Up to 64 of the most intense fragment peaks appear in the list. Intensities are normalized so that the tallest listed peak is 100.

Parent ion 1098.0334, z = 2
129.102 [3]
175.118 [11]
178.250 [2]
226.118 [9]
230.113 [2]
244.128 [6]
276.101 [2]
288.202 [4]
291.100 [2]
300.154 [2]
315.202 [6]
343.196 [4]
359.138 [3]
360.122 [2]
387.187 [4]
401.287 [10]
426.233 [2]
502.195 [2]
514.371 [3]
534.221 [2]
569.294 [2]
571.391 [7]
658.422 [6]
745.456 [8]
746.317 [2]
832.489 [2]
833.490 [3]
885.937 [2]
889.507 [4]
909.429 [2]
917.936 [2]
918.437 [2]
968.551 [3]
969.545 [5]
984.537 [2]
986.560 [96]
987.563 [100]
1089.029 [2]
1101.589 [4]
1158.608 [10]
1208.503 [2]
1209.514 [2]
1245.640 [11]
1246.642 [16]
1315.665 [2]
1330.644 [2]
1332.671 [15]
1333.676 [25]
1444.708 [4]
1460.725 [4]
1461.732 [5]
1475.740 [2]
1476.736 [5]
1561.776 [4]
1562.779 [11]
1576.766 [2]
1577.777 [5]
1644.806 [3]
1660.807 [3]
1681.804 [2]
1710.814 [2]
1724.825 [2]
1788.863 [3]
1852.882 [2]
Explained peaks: none
Peptide: unknown
Measured neutral mass: 2194.052 Da

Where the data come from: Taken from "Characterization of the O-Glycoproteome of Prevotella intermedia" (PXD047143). This one is from Prevotella intermedia ATCC 25611 = DSM 20706. Sample details: strain: ATCC 25611. Proteolytic enzyme: trypsin. MS/MS acquired on Orbitrap Fusion Lumos.